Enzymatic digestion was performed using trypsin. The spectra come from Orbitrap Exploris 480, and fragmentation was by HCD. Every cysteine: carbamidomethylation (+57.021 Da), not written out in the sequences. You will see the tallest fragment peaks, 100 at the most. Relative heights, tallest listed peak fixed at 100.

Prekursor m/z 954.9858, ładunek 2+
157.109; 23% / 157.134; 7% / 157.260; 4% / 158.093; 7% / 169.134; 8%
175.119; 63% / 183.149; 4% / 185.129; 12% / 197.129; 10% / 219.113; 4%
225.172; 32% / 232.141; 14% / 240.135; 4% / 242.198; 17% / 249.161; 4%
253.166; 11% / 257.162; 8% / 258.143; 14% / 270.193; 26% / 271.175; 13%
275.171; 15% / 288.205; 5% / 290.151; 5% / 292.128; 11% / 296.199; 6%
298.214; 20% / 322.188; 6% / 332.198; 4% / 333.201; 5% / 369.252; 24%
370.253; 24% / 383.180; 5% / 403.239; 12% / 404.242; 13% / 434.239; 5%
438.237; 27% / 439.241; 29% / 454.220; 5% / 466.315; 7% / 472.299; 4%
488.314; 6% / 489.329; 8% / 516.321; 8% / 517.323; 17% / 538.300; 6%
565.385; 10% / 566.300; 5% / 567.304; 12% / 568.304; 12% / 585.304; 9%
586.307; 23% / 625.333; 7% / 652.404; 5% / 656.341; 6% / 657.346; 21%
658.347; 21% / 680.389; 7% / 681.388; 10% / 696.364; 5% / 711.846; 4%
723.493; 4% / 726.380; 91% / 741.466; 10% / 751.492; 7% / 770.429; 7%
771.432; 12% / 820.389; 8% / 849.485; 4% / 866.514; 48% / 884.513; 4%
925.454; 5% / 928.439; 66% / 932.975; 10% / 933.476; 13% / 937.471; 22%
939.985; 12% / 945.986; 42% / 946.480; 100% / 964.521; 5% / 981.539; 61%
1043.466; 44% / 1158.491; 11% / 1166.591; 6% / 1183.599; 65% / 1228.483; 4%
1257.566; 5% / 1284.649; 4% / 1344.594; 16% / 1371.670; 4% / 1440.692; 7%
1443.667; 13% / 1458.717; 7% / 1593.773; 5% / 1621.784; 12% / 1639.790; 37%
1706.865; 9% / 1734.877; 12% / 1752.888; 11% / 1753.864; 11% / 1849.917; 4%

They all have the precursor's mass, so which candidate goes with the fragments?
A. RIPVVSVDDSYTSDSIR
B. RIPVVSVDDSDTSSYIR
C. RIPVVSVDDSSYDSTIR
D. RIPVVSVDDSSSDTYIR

Option B.

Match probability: 99%
Fragment annotation: y1 175.119; y2 288.205; y4 538.300; y5 625.333; y6 726.380; y8 928.439; y9 1043.466; y10 1158.491; y11 1257.566; y12 1344.594; y13 1443.667; y15 1639.790; y15 2+ 820.389; y16 1752.888; b2 270.193; b4 466.315; b5 565.385; b7 751.492; b8 866.514; b9 981.539; b11 1183.599; b12 1284.649; b13 1371.670; b14 1458.717; b15 1621.784; b16 1734.877; y1-H2O 157.109; y1-NH3 158.093; y2-NH3 271.175; y3-NH3 434.239; b2-NH3 253.166; b8-NH3 849.485; b9-NH3 964.521; b14-H2O 1440.692; a2 242.198; a7 723.493; a15 1593.773; a16 1706.865; precursor-H2O 2+ 945.986; precursor-NH3 2+ 946.480; internal-PV-CO 169.134; internal-PV 197.129; internal-PVV 296.199